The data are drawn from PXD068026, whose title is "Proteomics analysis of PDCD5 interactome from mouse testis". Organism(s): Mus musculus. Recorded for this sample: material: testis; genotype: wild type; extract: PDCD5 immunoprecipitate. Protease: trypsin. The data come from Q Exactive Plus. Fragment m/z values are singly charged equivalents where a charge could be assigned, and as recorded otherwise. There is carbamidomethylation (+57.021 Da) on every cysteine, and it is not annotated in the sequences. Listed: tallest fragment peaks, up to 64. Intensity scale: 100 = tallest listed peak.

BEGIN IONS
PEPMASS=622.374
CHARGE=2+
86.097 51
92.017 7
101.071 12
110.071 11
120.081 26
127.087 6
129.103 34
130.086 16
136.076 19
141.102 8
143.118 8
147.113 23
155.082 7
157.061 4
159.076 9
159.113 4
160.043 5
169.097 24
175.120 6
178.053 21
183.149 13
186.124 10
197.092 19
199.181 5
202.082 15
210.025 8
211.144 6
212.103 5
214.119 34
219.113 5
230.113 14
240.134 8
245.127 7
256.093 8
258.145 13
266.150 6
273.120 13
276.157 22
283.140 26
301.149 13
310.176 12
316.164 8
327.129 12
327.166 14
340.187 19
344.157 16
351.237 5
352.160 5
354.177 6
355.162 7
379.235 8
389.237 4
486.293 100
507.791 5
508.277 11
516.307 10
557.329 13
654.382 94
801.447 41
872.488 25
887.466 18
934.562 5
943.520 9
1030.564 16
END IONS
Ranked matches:
1. PGQSPKLLIYK: low, 40%
Matched peaks:
147.113 y1 +K
310.176 y2 +Y
155.082 b2 +PG
283.140 b3 +Q
129.103 y1-H2O
130.086 y1-NH3
352.160 b4-H2O
127.087 a2
86.097 imm(L/I)
101.071 imm(Q)
136.076 imm(Y)